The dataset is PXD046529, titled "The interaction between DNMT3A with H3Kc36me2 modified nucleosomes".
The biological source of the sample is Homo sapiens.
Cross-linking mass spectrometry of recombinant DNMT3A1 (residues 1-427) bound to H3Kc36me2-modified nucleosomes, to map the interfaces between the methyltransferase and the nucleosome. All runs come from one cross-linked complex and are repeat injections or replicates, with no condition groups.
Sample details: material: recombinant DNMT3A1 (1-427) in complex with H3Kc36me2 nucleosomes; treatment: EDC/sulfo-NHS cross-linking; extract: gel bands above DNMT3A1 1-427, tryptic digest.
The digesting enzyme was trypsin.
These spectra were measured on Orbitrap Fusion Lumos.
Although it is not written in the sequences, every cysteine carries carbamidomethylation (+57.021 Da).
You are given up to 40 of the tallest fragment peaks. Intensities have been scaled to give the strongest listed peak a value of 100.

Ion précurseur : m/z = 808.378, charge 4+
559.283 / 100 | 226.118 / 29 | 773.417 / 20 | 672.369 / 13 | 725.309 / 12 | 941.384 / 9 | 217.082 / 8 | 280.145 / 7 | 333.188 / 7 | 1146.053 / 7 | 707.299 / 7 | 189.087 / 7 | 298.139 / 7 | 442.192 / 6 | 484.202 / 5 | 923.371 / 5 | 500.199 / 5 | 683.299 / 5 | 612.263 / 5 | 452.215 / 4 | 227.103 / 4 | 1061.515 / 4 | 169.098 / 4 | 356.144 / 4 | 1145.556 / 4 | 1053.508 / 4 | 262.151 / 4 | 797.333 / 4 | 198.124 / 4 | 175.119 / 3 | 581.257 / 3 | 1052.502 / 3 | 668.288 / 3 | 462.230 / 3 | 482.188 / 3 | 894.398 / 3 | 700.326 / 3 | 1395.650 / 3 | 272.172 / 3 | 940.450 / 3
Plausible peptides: {"SEPQPEEGSPAGGQKGGAPAE[Dehydrated]GEGAAETLPEASR": 0.10, "SEPQPEEGSPAGGQKGGAPAEGEGAAE[Dehydrated]TLPEASR": 0.10, "SEPQPEEGSPAGGQKGGAPAEGE[Dehydrated]GAAETLPEASR": 0.10, "none of these": 0.70}
Fragment ions, taking the likeliest candidate:
- int(PA), 169.10
- y1, 175.12
- a2, 189.09
- int(PQ-CO), 198.12
- b2, 217.08
- int(PQ), 226.12
- int(EP), 227.10
- y2, 262.15
- y5++, 280.15
- int(PEA), 298.14
- y3, 333.19
- int(PEE), 356.14
- b4, 442.19
- int(EPQP), 452.22
- y4, 462.23
- int(QPEE), 484.20
- int(PEEGS), 500.20
- y5, 559.28
- int(PQPEE), 581.26
- b6, 668.29
- y6, 672.37
- y7, 773.42
- b7, 797.33
- b9-H2O, 923.37
- b9, 941.38
- y23-H2O++, 1052.50
- y23++, 1061.52
- y25++, 1145.56
- y25++ M+1, 1146.05